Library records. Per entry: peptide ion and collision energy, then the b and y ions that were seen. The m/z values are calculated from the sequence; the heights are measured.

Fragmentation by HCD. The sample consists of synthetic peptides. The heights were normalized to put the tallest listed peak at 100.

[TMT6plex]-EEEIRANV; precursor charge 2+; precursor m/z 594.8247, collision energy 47
```text
617.298	100% [b3]
488.255	51% [b2]
359.213	24% [b1]
730.382	21% [b4]
572.352	17% [y5]
443.745	13% [b5 2+]
701.394	7% [y6]
830.437	6% [y7]
459.267	5% [y4]
232.129	4% [y2]
118.086	2% [y1]
479.264	2% [b6 2+]
536.285	2% [b7 2+]
```

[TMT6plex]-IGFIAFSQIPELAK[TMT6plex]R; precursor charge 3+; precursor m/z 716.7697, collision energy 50
```text
547.344	100% [b3]
400.276	55% [b2]
660.428	54% [b4]
731.465	47% [b5]
175.119	39% [y1]
343.254	34% [b1]
942.593	16% [y6]
358.753	7% [y4 2+]
471.800	7% [y6 2+]
716.498	7% [y4]
878.534	7% [b6]
532.377	3% [y2]
603.414	3% [y3]
965.566	3% [b7]
845.541	1% [y5]
1055.677	1% [y7]
```

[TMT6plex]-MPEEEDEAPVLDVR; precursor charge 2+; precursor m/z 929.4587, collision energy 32
```text
274.187	100% [y2]
361.211	56% [b1]
1497.707	46% [y13]
898.499	20% [y8]
1160.498	19% [b8]
1584.730	19% [b12]
960.418	17% [b6]
175.119	14% [y1]
769.457	13% [y7]
1089.461	13% [b7]
698.420	11% [y6]
1271.611	7% [y11]
587.306	6% [b3]
1013.526	6% [y9]
716.349	5% [b4]
749.357	5% [y13 2+]
845.391	5% [b5]
1142.569	5% [y10]
389.214	4% [y3]
1356.619	4% [b10]
1683.798	4% [b13]
502.298	2% [y4]
1400.654	2% [y12]
1469.703	2% [b11]
458.263	1% [b2]
```

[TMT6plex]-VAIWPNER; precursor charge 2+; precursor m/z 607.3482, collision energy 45
```text
400.276	100% [b2]
175.119	73% [y1]
513.360	63% [b3]
329.239	53% [b1]
515.257	23% [y4]
304.162	8% [y2]
699.439	7% [b4]
701.337	6% [y5]
885.458	5% [y7]
418.204	3% [y3]
814.421	3% [y6]
```

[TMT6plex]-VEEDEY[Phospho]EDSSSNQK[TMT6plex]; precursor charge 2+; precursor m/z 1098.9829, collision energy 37
```text
702.351	100% [b4]
329.239	75% [b1]
376.276	71% [y1]
879.473	68% [y6]
458.281	63% [b2]
587.324	42% [b3]
504.334	37% [y2]
831.393	35% [b5]
1318.493	34% [b8]
618.377	33% [y3]
705.409	28% [y4]
994.500	27% [y7]
792.441	18% [y5]
1123.543	16% [y8]
1074.423	15% [b6]
1203.466	9% [b7]
1366.573	5% [y9]
1610.642	5% [y11]
1495.615	4% [y10]
```

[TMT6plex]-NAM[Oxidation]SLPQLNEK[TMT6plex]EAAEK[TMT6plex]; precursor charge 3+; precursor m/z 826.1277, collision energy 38
```text
344.213	100% [b1]
376.276	93% [y1]
415.250	80% [b2]
857.991	77% [y11 2+]
647.393	60% [y4]
505.318	40% [y2]
567.350	40% [y6 2+]
576.355	37% [y3]
776.435	37% [y5]
762.402	30% [b5]
649.318	27% [b4]
562.286	17% [b3]
688.893	17% [y8 2+]
631.871	13% [y7 2+]
745.435	13% [y9 2+]
914.533	13% [y12 2+]
958.049	13% [y13 2+]
986.532	7% [b14 2+]
1376.779	7% [y8]
1714.974	7% [y11]
1262.736	3% [y7]
```

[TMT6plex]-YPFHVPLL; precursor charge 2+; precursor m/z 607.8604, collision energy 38
```text
637.355	100% [b3]
387.710	84% [b4 2+]
774.414	68% [b4]
342.239	62% [y3]
393.234	57% [b1]
245.186	31% [y2]
873.482	15% [b5]
437.245	13% [b5 2+]
490.286	6% [b2]
441.307	3% [y4]
485.771	3% [b6 2+]
```

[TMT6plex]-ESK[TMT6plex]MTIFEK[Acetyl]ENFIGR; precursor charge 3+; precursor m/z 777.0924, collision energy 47
```text
175.119	100% [y1]
518.299	91% [b5 2+]
359.213	59% [b1]
606.336	52% [y5]
232.140	50% [y2]
574.841	49% [b6 2+]
467.775	44% [b4 2+]
712.897	37% [b8 2+]
402.255	35% [b3 2+]
905.484	33% [y7]
648.375	32% [b7 2+]
446.245	29% [b2]
492.293	29% [y4]
345.224	20% [y3]
735.378	16% [y6]
1181.595	13% [y9]
803.503	11% [b3]
1034.526	9% [y8]
797.949	8% [b9 2+]
862.471	8% [b10 2+]
934.543	8% [b4]
1294.679	8% [y10]
1148.675	6% [b6]
1395.727	6% [y11]
1424.786	6% [b8]
```

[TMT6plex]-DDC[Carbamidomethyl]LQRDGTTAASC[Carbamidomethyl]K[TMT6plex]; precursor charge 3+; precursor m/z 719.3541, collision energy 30
```text
566.766	100% [b7 2+]
460.224	87% [b2]
848.919	68% [y13 2+]
623.338	51% [y3]
694.376	40% [y4]
345.197	38% [b1]
906.432	36% [y14 2+]
509.253	27% [b6 2+]
765.413	27% [y5]
376.276	25% [y1]
731.843	25% [b11 2+]
696.325	24% [b10 2+]
767.362	23% [b12 2+]
1024.529	21% [y8]
536.306	19% [y2]
733.339	19% [b4]
620.255	12% [b3]
645.801	11% [b9 2+]
866.460	11% [y6]
648.332	10% [y10 2+]
712.362	10% [y11 2+]
768.904	7% [y12 2+]
810.878	7% [b13 2+]
1139.556	7% [y9]
595.277	6% [b8 2+]
890.893	6% [b14 2+]
268.657	5% [y2 2+]
312.173	5% [y3 2+]
347.691	5% [y4 2+]
1132.525	5% [b7]
```

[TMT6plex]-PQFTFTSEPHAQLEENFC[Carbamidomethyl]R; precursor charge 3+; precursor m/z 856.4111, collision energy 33
```text
1167.588	100% [b8]
700.822	95% [y11 2+]
701.354	95% [b10 2+]
1166.526	77% [y9]
1095.489	44% [y8]
652.296	42% [y10 2+]
703.398	40% [b4]
967.430	38% [y7]
854.346	35% [y6]
596.261	27% [y4]
602.350	25% [b3]
725.304	25% [y5]
175.119	24% [y1]
455.282	24% [b2]
800.901	24% [b12 2+]
736.872	21% [b11 2+]
951.514	20% [b6]
1038.546	20% [b7]
1400.638	17% [y11]
857.444	14% [b13 2+]
1303.585	13% [y10]
335.150	10% [y2]
482.218	9% [y3]
921.965	7% [b14 2+]
986.486	5% [b15 2+]
1043.508	4% [b16 2+]
765.344	2% [y12 2+]
808.860	2% [y13 2+]
1117.042	2% [b17 2+]
1197.057	2% [b18 2+]
1264.641	2% [b9]
932.918	1% [y15 2+]
983.442	1% [y16 2+]
1056.976	1% [y17 2+]
1529.680	1% [y12]
```

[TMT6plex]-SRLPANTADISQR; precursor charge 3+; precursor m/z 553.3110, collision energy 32
```text
578.320	100% [b9 2+]
503.294	46% [y4]
175.119	14% [y1]
634.862	10% [b10 2+]
678.378	10% [b11 2+]
618.321	8% [y5]
689.358	7% [y6]
742.407	7% [b12 2+]
237.155	5% [b2 2+]
790.405	5% [y7]
485.288	4% [b7 2+]
520.806	4% [b8 2+]
904.448	4% [y8]
390.210	3% [y3]
434.764	3% [b6 2+]
1072.538	3% [y10]
293.697	2% [b3 2+]
975.485	2% [y9]
303.178	1% [y2]
377.742	1% [b5 2+]
```

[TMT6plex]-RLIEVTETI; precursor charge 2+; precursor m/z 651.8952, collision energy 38
```text
535.824	100% [b7 2+]
586.348	47% [b8 2+]
371.245	45% [b4 2+]
233.150	44% [y2]
471.303	34% [b6 2+]
741.482	30% [b4]
1070.641	24% [b7]
132.102	21% [y1]
420.779	21% [b5 2+]
840.550	12% [b5]
386.271	9% [b1]
941.598	9% [b6]
612.439	5% [b3]
1171.688	5% [b8]
499.355	4% [b2]
```

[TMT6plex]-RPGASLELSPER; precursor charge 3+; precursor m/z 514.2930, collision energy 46
```text
175.119	100% [y1]
470.774	75% [b7 2+]
488.246	36% [y4]
601.330	31% [y5]
401.214	29% [y3]
349.711	24% [b5 2+]
940.541	21% [b7]
730.373	20% [y6]
406.253	17% [b6 2+]
527.316	15% [b8 2+]
386.271	12% [b1]
193.639	9% [b1 2+]
1155.600	8% [y11]
570.832	7% [b9 2+]
698.415	7% [b5]
304.162	6% [y2]
843.457	6% [y7]
811.499	5% [b6]
930.489	5% [y8]
201.111	4% [y3 2+]
270.676	4% [b3 2+]
306.195	3% [b4 2+]
611.383	3% [b4]
1058.548	3% [y10]
540.346	2% [b3]
683.880	2% [b11 2+]
1053.625	2% [b8]
```